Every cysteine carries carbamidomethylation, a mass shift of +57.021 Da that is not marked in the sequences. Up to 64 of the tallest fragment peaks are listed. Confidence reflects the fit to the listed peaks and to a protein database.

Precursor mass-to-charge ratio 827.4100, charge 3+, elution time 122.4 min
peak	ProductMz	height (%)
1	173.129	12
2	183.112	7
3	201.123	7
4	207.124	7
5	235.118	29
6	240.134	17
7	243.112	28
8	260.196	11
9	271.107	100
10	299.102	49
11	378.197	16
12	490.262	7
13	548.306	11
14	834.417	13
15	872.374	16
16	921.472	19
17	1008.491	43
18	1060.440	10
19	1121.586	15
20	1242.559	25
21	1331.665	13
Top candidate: YEHDDIVSTVTVLSSGTQAVSGSK - 0.90
Modifications: none
Chemical formula: C105H170N28O41
Cleavages seen: 8 of 23
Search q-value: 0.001
From protein: Methylosome protein WDR77 (Wdr77, Q99J09)
Stretches of unproven order: Y1-V7, S8-T9, V10-V12, G16-Q18, A19-V20, S21-K24
Marked peaks:
* 378.20 = y4
* 548.31 = y6
* 834.42 = y9
* 872.37 = b7
* 921.47 = y10
* 1008.49 = y11
* 1060.44 = b9
* 1121.59 = y12
* 1242.56 = b11-H2O

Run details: Taxonomy: Mus musculus. The sample: material: whole brain lysate immunoprecipitate; treatment: anti-Gαo IP, GTPγS; dose: 100 µM nucleotide; extract: gel plug in-gel tryptic digest. The enzyme used for digestion was trypsin. MS instrument: Q Exactive Plus | fragmentation: HCD.